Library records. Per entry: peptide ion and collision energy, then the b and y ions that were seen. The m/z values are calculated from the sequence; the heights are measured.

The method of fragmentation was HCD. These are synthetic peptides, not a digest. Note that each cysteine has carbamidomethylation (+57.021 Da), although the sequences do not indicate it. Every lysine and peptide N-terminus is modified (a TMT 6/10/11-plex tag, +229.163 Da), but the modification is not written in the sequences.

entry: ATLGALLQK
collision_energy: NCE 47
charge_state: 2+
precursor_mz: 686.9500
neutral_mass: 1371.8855
301.207 | 92 [b_1]
376.276 | 59 [y_1]
402.255 | 92 [b_2]
486.326 | 7 [y_7^2+]
504.334 | 36 [y_2]
515.339 | 32 [b_3]
572.361 | 91 [b_4]
617.418 | 24 [y_3]
643.398 | 100 [b_5]
730.502 | 9 [y_4]
756.482 | 37 [b_6]
801.540 | 4 [y_5]
858.561 | 9 [y_6]
869.566 | 8 [b_7]
971.645 | 3 [y_7]
997.624 | 2 [b_8]
1072.693 | 3 [y_8]
$$$$

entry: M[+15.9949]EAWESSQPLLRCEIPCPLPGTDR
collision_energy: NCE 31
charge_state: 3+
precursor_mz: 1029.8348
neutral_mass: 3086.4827
175.119 | 100 [y_1]
545.268 | 25 [y_5]
1012.488 | 75 [y_9]
1098.549 | 25 [y_19^2+]
1125.572 | 50 [y_10]
1291.628 | 25 [y_22^2+]
$$$$

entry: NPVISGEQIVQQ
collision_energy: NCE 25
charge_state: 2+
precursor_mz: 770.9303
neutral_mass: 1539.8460
147.076 | 33 [y_1]
275.135 | 98 [y_2]
344.213 | 20 [b_1]
374.203 | 43 [y_3]
487.287 | 7 [y_4]
540.334 | 38 [b_3]
615.346 | 4 [y_5]
653.418 | 100 [b_4]
740.450 | 27 [b_5]
797.472 | 14 [b_6]
888.442 | 3 [y_8]
926.514 | 26 [b_7]
1001.526 | 1 [y_9]
1054.573 | 77 [b_8]
1167.657 | 80 [b_9]
1197.647 | 2 [y_11]
1266.725 | 99 [b_10]
1394.784 | 10 [b_11]
$$$$

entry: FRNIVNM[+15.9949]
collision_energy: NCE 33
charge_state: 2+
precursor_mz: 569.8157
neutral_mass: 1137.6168
166.053 | 25 [y_1]
280.096 | 39 [y_2]
377.239 | 2 [b_1]
379.165 | 5 [y_3]
380.737 | 13 [b_4^2+]
430.271 | 41 [b_5^2+]
487.293 | 100 [b_6^2+]
533.340 | 4 [b_2]
647.383 | 2 [b_3]
760.467 | 6 [b_4]
762.393 | 2 [y_6]
859.535 | 20 [b_5]
973.578 | 10 [b_6]
$$$$

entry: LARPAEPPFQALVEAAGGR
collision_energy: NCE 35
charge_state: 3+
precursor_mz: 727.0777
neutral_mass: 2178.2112
175.119 | 15 [y_1]
232.140 | 2 [y_2]
285.700 | 11 [b_3^2+]
289.162 | 5 [y_3]
343.254 | 17 [b_1]
360.199 | 9 [y_4]
369.745 | 10 [b_5^2+]
414.291 | 5 [b_2]
431.236 | 43 [y_5]
434.266 | 100 [b_6^2+]
482.793 | 44 [b_7^2+]
531.319 | 20 [b_8^2+]
560.279 | 38 [y_6]
570.393 | 6 [b_3]
604.853 | 20 [b_9^2+]
608.328 | 2 [y_12^2+]
656.854 | 44 [y_13^2+]
659.347 | 51 [y_7]
668.882 | 70 [b_10^2+]
704.401 | 79 [b_11^2+]
738.482 | 5 [b_5]
760.943 | 59 [b_12^2+]
772.431 | 39 [y_8]
805.420 | 3 [y_16^2+]
810.477 | 21 [b_13^2+]
843.468 | 49 [y_9]
867.525 | 35 [b_6]
874.998 | 24 [b_14^2+]
883.471 | 4 [y_17^2+]
910.517 | 10 [b_15^2+]
918.989 | 7 [y_18^2+]
946.036 | 4 [b_16^2+]
971.527 | 29 [y_10]
1003.057 | 6 [b_18^2+]
1118.595 | 19 [y_11]
1208.699 | 12 [b_9]
1215.648 | 27 [y_12]
1312.701 | 71 [y_13]
1336.757 | 3 [b_10]
1407.795 | 7 [b_11]
1520.879 | 2 [b_12]
1609.833 | 9 [y_16]
$$$$

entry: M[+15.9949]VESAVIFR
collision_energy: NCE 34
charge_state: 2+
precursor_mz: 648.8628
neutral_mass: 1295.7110
175.119 | 100 [y_1]
322.187 | 13 [y_2]
377.206 | 18 [b_1]
435.271 | 6 [y_3]
476.274 | 5 [b_2]
534.340 | 6 [y_4]
605.377 | 10 [y_5]
692.409 | 46 [y_6]
763.386 | 32 [b_5]
821.452 | 36 [y_7]
862.454 | 46 [b_6]
920.520 | 70 [y_8]
975.538 | 22 [b_7]
1122.607 | 6 [b_8]
$$$$

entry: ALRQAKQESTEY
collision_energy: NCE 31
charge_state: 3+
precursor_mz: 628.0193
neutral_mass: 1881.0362
182.081 | 75 [y_1]
285.700 | 60 [b_3^2+]
301.207 | 25 [b_1]
311.124 | 15 [y_2]
349.729 | 20 [b_4^2+]
414.291 | 20 [b_2]
563.877 | 20 [b_6^2+]
570.393 | 15 [b_3]
692.427 | 40 [b_8^2+]
734.883 | 10 [y_10^2+]
735.943 | 45 [b_9^2+]
786.467 | 45 [b_10^2+]
791.425 | 45 [y_11^2+]
850.988 | 100 [b_11^2+]
1113.562 | 15 [y_7]
1184.600 | 15 [y_8]
1312.658 | 25 [y_9]
$$$$

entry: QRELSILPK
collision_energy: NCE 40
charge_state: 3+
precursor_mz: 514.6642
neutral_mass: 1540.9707
237.168 | 20 [y_2^2+]
257.669 | 6 [b_2^2+]
293.710 | 1 [y_3^2+]
322.190 | 8 [b_3^2+]
358.229 | 3 [b_1]
376.276 | 26 [y_1]
378.732 | 4 [b_4^2+]
422.248 | 29 [b_5^2+]
473.328 | 100 [y_2]
478.790 | 21 [b_6^2+]
535.332 | 16 [b_7^2+]
583.858 | 1 [b_8^2+]
586.413 | 10 [y_3]
756.457 | 1 [b_4]
786.529 | 2 [y_5]
843.489 | 9 [b_5]
956.573 | 9 [b_6]
1069.657 | 7 [b_7]
$$$$

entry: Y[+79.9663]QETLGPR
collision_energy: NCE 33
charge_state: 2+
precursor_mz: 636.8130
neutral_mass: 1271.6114
175.119 | 32 [y_1]
272.172 | 51 [y_2]
329.193 | 100 [y_3]
442.277 | 32 [y_4]
473.200 | 21 [b_1]
543.325 | 63 [y_5]
601.258 | 16 [b_2]
672.367 | 8 [y_6]
730.301 | 45 [b_3]
800.426 | 13 [y_7]
831.349 | 28 [b_4]
944.433 | 40 [b_5]
1001.454 | 42 [b_6]
1098.507 | 9 [b_7]
$$$$

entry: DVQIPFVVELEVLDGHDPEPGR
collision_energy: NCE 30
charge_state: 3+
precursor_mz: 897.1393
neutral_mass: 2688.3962
175.119 | 5 [y_1]
329.193 | 33 [y_3]
345.197 | 5 [b_1]
432.702 | 10 [y_8^2+]
546.757 | 10 [y_10^2+]
555.289 | 100 [y_5]
572.324 | 29 [b_3]
670.315 | 10 [y_6]
685.408 | 86 [b_4]
717.355 | 5 [y_13^2+]
807.374 | 10 [y_7]
864.396 | 29 [y_8]
929.529 | 29 [b_6]
979.423 | 24 [y_9]
1010.551 | 5 [b_16^2+]
1028.598 | 29 [b_7]
1068.065 | 43 [b_17^2+]
1092.507 | 29 [y_10]
1127.666 | 10 [b_8]
1181.112 | 14 [b_19^2+]
1191.575 | 19 [y_11]
1256.709 | 19 [b_9]
1320.618 | 19 [y_12]
1433.702 | 10 [y_13]
1498.835 | 5 [b_11]
1562.745 | 10 [y_14]
$$$$

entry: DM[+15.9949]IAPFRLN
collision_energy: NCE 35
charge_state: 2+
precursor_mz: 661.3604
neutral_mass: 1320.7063
133.061 | 21 [y_1]
246.145 | 14 [y_2]
345.197 | 100 [b_1]
359.206 | 10 [y_6^2+]
402.246 | 3 [y_3]
492.233 | 15 [b_2]
538.792 | 65 [b_7^2+]
595.334 | 14 [b_8^2+]
605.317 | 21 [b_3]
646.367 | 35 [y_5]
676.354 | 51 [b_4]
717.404 | 24 [y_6]
830.488 | 18 [y_7]
920.475 | 7 [b_6]
977.524 | 7 [y_8]
$$$$